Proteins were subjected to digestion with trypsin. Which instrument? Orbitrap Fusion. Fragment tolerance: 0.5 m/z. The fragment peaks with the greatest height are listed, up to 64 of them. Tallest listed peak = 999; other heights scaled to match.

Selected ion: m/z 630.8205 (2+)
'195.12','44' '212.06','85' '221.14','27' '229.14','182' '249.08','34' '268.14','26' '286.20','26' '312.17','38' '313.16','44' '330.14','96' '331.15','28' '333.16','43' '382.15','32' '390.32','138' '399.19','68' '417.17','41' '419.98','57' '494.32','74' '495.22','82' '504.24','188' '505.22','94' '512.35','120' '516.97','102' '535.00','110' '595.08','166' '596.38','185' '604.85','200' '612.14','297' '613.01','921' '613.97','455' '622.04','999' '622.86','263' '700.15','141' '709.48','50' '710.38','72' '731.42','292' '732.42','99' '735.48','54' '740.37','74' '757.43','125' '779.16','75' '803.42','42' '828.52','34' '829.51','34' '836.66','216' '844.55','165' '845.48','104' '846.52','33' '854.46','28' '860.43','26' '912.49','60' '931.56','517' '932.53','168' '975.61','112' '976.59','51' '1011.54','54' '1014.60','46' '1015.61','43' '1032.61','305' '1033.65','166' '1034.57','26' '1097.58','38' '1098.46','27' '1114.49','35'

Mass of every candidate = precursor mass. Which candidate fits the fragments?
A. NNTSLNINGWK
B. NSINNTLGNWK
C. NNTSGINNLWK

(A)

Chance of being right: 99%
Annotation:
mz,ion
212.06,b2-NH3
229.14,b2
312.17,b3-H2O
313.16,b3-NH3
330.14,b3
333.16,y2
390.32,y3
399.19,b4-H2O
417.17,b4
504.24,y4
512.35,b5-H2O
516.97,y9++
622.04,precursor-H2O++
731.42,y6
732.42,y6 M+1
740.37,b7-NH3
757.43,b7
844.55,y7
845.48,y7 M+1
854.46,b8-NH3
931.56,y8
932.53,y8 M+1
1014.60,y9-H2O
1032.61,y9
1033.65,y9 M+1
1097.58,b10-NH3
1098.46,b10-NH3 M+1
1114.49,b10